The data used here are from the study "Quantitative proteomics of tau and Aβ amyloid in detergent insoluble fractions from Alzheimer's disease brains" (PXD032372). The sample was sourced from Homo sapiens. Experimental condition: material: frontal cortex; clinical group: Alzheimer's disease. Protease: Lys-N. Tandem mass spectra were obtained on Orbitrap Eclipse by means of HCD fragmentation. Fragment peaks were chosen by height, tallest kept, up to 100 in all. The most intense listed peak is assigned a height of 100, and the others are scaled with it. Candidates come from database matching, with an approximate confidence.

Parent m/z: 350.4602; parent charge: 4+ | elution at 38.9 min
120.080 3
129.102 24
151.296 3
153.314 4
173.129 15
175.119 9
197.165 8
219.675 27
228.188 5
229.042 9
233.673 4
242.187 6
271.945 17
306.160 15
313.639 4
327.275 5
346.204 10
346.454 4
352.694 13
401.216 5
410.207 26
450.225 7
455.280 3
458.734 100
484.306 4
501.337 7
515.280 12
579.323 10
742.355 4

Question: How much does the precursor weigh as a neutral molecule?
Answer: The value is 1397.812 Da, the product of (m/z − 1.00728) and 4.

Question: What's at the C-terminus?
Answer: Arginine, symbol R.

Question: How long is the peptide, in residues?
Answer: A total of 11 residues.

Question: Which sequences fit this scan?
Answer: KIKIPDRFPER
Est. probability: 99%
Alternatives: none found

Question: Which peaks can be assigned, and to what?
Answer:
| m/z | ion |
|---|---|
| 458.734 | y7²⁺ |
| 410.207 | y6²⁺ |
| 306.160 | y7³⁺ |
| 352.694 | y5²⁺ |
| 515.280 | y8²⁺ |
| 346.204 | precursor-NH3⁴⁺ |
| 579.323 | y9²⁺ |
| 175.119 | y1 |
| 450.225 | y7-NH3²⁺ |
| 242.187 | b2 |
| 401.216 | y3 |
| 233.673 | b4-NH3²⁺ |
| 742.355 | internal PDRFPE |
| 346.454 | precursor-NH3⁴⁺ iso1 |
| 120.080 | Imm-F |

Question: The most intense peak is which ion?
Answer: m/z 458.734 = y7²⁺; the last 7 residues (PDRFPER), charge 2+.

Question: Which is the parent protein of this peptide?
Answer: BTB/POZ domain-containing protein KCTD16 (KCTD16, Q68DU8), residues 404 to 414.